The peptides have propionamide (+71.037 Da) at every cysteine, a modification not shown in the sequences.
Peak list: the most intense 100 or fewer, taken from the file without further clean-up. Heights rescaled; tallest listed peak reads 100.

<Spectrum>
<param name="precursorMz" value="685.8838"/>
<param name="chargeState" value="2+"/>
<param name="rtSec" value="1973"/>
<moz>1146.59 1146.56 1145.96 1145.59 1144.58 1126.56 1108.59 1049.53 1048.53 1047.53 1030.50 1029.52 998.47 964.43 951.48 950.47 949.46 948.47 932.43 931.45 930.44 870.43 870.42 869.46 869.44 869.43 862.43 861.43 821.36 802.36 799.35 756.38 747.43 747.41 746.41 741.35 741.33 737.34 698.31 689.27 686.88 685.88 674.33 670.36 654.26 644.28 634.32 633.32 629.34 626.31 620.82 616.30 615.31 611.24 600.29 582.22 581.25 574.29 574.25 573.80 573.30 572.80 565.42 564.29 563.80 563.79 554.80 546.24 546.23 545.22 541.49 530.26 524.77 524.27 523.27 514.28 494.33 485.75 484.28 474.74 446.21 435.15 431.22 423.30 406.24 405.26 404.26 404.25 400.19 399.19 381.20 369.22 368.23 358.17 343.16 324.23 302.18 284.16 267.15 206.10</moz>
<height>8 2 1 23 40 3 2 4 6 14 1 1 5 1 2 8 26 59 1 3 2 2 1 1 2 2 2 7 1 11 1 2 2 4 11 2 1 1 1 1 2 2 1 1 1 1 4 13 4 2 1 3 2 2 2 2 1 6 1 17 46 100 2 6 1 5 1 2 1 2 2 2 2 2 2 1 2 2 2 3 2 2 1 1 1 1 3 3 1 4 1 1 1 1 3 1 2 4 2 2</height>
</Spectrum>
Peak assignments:
404.25: y3
633.32: y5
746.41: y6
861.43: y7
431.22: y7(2+)
948.47: y8
474.74: y8(2+)
1047.53: y9
524.27: y9(2+)
1144.58: y10
572.80: y10(2+)
629.34: y11(2+)
324.23: b3
423.30: b4
615.31: y5-H2O
616.30: y5-NH3
930.44: y8-H2O
931.45: y8-NH3
1029.52: y9-H2O
1030.50: y9-NH3
1126.56: y10-H2O
563.79: y10-H2O(2+)
564.29: y10-NH3(2+)
620.82: y11-NH3(2+)
685.88: p(2+)
284.16: int. PVS
399.19: int. PVSD
400.19: int. PVSD+i
524.77: y9(2+)+i
573.30: y10(2+)+i
573.80: y10(2+)+2i
634.32: y5+i
747.41: y6+i
862.43: y7+i
949.46: y8+i
950.47: y8+2i
951.48: y8+3i
1048.53: y9+i
1049.53: y9+2i
1145.59: y10+i
1146.59: y10+2i
Potential peptides:
#1 LIPVSDINDKEK | 99%
Calculated mass: 1369.7453 Da
Mass error: +5.7 ppm
Intensity explained: 80%
From protein: Amidophosphoribosyltransferase (PPAT, Q06203)
Species: Homo sapiens
Order not fixed by the main ion series: N8-D9, K10-K12

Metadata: The biological source of the sample is Homo sapiens. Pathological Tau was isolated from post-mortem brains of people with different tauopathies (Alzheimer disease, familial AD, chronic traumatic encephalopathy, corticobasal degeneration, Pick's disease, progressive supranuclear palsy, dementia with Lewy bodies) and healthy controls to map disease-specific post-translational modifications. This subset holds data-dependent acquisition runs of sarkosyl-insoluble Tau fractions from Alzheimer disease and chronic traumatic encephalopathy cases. Sample details: material: cerebral cortex; clinical group: chronic traumatic encephalopathy; extract: sarkosyl-insoluble fraction. Proteolysis was carried out with trypsin. The mass spectrometer used for acquisition was timsTOF Pro.